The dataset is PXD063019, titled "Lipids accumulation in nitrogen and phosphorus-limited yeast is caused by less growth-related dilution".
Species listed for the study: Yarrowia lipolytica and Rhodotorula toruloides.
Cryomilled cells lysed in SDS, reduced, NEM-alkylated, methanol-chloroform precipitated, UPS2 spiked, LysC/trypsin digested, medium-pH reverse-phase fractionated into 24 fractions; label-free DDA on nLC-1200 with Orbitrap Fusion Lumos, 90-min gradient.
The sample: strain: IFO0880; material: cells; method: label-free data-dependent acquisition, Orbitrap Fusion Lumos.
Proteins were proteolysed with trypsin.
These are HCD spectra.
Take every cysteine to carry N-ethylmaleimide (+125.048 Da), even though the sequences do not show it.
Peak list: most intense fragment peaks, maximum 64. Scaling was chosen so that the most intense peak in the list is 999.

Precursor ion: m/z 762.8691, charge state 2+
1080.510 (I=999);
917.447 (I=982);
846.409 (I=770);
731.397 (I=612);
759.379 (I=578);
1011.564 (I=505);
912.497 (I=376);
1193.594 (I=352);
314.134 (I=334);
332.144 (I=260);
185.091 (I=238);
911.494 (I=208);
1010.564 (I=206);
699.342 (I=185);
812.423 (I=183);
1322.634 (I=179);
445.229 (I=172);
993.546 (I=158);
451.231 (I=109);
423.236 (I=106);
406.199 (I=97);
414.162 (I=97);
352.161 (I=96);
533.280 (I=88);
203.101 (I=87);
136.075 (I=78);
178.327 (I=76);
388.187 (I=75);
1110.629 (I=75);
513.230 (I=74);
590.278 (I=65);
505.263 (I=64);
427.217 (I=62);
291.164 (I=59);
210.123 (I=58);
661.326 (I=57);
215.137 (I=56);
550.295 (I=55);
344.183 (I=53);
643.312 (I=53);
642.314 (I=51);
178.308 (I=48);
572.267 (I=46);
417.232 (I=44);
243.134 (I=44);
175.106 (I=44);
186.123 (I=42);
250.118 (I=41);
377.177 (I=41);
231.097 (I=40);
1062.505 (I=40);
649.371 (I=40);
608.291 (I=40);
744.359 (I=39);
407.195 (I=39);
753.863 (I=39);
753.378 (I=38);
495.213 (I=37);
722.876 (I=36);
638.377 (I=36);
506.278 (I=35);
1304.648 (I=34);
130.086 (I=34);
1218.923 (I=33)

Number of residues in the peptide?
Length: 13 residues.

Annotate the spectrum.
533.280 y4+; 759.379 y6+; 846.409 y7+; 917.447 y8+; 1080.510 y9+; 1193.594 y10+; 1322.634 y11+; 203.101 b2+; 332.144 b3+; 445.229 b4+; 608.291 b5+; 1062.505 y9-H2O+; 185.091 b2-H2O+; 314.134 b3-H2O+; 427.217 b4-H2O+; 590.278 b5-H2O+; 175.106 a2+; 417.232 a4+; 753.863 prec-H2O++; 215.137 int. EL-CO; 231.097 int. TE; 243.134 int. EL; 344.183 int. TEL; 388.187 int. ELY-H2O; 406.199 int. ELY; 136.075 imm Y

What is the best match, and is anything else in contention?
1. TTELYASPEWTAR - 0.99